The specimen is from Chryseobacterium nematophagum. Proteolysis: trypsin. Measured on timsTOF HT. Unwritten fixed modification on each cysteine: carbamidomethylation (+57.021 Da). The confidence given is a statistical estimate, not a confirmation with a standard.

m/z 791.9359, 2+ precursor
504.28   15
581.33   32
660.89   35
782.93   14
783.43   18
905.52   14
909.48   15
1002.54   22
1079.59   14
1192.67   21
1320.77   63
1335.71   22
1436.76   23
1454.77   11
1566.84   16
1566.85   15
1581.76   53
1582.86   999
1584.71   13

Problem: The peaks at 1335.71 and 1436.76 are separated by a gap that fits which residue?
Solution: The gap equals 101.05 and corresponds to threonine (T), which has a residue mass of 101.05.

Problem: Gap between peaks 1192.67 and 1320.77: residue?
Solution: With a residue mass of 128.09, lysine (K) matches the gap of 128.10.

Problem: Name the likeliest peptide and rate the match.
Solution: FDKLGLGRDGYLTK
Reliability: confident, 99%
Also possible: -

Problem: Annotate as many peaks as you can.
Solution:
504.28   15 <b4>
581.33   32 <y5>
660.89   35 <y12++>
782.93   14 <prec-H2O++>
783.43   18 <prec-H2O++ isotope>
905.52   14 <n/a>
909.48   15 <y8>
1002.54   22 <b9>
1079.59   14 <y10>
1192.67   21 <y11>
1320.77   63 <y12>
1335.71   22 <b12>
1436.76   23 <b13>
1454.77   11 <n/a>
1566.84   16 <n/a>
1566.85   15 <n/a>
1581.76   53 <n/a>
1582.86   999 <prec>
1584.71   13 <n/a>

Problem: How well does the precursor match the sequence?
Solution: Theoretical m/z 791.9330; mass error +3.6 ppm.